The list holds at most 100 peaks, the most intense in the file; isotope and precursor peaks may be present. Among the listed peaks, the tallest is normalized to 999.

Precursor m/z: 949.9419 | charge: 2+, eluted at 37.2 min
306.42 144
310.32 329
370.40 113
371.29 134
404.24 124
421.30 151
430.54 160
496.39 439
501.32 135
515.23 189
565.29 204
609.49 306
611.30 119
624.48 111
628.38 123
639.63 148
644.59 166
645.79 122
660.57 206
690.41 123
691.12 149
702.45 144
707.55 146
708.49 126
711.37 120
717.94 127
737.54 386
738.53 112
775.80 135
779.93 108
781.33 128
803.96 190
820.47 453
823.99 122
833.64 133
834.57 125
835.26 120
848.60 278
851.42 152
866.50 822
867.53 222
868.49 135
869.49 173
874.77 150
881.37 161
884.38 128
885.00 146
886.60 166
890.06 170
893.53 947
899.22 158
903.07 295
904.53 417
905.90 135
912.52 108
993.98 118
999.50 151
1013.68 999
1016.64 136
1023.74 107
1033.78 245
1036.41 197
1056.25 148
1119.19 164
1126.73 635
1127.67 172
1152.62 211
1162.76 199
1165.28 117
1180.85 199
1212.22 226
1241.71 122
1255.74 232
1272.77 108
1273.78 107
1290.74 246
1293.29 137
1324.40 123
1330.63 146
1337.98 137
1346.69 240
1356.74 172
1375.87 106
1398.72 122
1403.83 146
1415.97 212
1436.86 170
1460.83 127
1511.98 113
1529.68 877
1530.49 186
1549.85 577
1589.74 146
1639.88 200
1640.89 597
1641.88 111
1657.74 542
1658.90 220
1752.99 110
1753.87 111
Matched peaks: 310.32 = y2 | 370.40 = b3 | 496.39 = y4 | 609.49 = y5 | 644.59 = b5 | 737.54 = y6 | 738.53 = y6 M+1 | 820.47 = y13-H2O++ | 848.60 = y7-H2O | 866.50 = y7 | 867.53 = y7 M+1 | 886.60 = b7 | 893.53 = y14++ | 1013.68 = y8 | 1016.64 = b8-NH3 | 1033.78 = b8 | 1126.73 = y9 | 1127.67 = y9 M+1 | 1162.76 = b9 | 1255.74 = y10 | 1272.77 = b10-H2O | 1290.74 = b10 | 1375.87 = a11 | 1398.72 = y11-NH3 | 1403.83 = b11 | 1460.83 = b12 | 1529.68 = y12 | 1530.49 = y12 M+1 | 1639.88 = y13-H2O | 1640.89 = y13-NH3 | 1641.88 = y13-NH3 M+1 | 1657.74 = y13 | 1658.90 = y13 M+1 | 1752.99 = b14 | 1753.87 = b14 M+1
Peptide candidates:
- IKQNC[Carbamidomethyl]ELFEQLGEYK | almost certain, 99%
Mods: carbamidomethylation on C5
Chemical formula: C84H131N21O27S
Calculated mass: 1897.9244 Da
Precursor neutral mass: 1897.869 Da
Order not shown by the fragments: N4-C5

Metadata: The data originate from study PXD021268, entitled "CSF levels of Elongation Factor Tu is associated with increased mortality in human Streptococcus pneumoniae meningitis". Taxon: Homo sapiens. Sample details: material: cerebrospinal fluid; clinical group: pneumococcal meningitis; time: hospital admission, before antibiotics. Proteins were digested with trypsin. Instrument used: LTQ Orbitrap. Fragmentation used: CID. MS2 resolution: low (0.5 m/z tolerance).